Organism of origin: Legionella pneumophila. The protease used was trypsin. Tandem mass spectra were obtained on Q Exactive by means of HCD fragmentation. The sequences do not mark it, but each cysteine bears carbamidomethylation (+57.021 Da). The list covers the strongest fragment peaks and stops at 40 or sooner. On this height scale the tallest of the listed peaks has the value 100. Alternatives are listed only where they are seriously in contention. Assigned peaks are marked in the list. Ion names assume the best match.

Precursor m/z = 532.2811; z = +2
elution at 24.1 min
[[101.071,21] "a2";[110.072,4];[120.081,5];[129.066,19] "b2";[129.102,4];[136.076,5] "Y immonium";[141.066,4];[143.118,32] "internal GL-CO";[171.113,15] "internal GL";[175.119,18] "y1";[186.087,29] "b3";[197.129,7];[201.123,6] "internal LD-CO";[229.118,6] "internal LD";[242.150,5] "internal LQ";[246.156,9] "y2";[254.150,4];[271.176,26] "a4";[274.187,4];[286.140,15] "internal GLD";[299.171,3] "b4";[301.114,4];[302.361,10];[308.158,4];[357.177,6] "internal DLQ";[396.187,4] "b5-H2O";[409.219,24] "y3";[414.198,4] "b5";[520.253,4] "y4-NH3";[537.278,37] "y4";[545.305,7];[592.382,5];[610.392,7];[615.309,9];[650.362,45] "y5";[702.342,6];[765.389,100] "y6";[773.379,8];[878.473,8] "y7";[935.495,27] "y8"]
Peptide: GAGLDLQYAR
How sure: 99%
Modifications: none
Precursor error: +1.7 ppm
Bond coverage: 8 of 9
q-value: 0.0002
Order not shown by the fragments: G1-A2